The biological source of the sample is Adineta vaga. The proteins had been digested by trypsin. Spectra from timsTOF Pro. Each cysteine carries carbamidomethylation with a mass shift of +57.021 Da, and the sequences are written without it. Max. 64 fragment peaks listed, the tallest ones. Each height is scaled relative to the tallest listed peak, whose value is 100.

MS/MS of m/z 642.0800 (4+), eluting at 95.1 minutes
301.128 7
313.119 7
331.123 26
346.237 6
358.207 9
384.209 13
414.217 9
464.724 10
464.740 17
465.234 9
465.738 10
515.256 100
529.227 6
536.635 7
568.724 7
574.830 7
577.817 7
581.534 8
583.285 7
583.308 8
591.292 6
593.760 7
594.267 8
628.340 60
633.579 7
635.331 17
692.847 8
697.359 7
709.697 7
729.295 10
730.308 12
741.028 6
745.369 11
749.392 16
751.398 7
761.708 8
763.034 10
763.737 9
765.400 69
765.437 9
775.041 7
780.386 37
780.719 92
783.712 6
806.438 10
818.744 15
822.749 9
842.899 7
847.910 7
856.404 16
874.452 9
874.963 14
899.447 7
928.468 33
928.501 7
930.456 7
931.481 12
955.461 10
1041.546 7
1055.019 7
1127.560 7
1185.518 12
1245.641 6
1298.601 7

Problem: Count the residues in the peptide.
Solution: 21 residues.

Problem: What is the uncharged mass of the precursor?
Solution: 2564.291 Da = 4 × (m/z − 1.00728).

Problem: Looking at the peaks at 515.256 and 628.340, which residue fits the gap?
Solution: The gap equals 113.084 and corresponds to leucine or isoleucine (L/I), which has a residue mass of 113.084.

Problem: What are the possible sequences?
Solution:
  LLSQDFNHLLDDLIYHLPQDR, 0.99

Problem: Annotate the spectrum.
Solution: 301.128 is int. YH | 331.123 is int. SQD | 464.740 is y7^2 | 515.256 is y4 | 577.817 is y9^2 | 583.308 is y14^3 | 628.340 is y5 | 635.331 is y10^2 | 692.847 is y11^2 | 749.392 is y12^2 | 765.400 is y6 | 780.386 is y19^3 | 780.719 is y19^3 13C | 874.452 is y14^2 | 928.468 is y7 | 931.481 is y15^2 | 955.461 is b8 | 1041.546 is y8

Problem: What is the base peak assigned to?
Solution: m/z 515.256 = y4; the last 4 residues (PQDR), charge 1+.